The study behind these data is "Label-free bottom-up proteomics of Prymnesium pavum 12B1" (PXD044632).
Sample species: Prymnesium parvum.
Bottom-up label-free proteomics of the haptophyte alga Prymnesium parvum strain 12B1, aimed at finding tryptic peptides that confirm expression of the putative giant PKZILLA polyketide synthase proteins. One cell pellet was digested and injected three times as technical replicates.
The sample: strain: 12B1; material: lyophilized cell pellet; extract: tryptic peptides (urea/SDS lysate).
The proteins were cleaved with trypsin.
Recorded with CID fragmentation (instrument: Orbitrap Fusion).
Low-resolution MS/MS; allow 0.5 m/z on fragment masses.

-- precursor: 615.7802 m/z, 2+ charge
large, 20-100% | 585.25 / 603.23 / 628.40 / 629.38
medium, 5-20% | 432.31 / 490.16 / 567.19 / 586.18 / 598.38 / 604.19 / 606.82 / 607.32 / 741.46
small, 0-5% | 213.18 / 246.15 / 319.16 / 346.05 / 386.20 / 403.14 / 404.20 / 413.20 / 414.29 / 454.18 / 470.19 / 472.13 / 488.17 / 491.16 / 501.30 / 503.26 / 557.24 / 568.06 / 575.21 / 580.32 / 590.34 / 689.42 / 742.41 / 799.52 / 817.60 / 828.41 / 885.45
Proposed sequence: DDDGSIPVDAAR
Reliability: confident
Modified residues: none; Calculated mass: 1229.5524 Da; Precursor mass error: -5.3 ppm; Measured neutral mass: 1229.546 Da
Annotated peaks:
  246.15 y2
  403.14 b4
  432.31 y4
  472.13 b5-H2O
  490.16 b5
  491.16 b5 isotope
  575.21 a6
  585.25 b6-H2O
  586.18 b6-H2O isotope
  603.23 b6
  604.19 b6 isotope
  606.82 prec-H2O++
  628.40 y6
  629.38 y6 isotope
  741.46 y7
  742.41 y7 isotope
  828.41 y8
  885.45 y9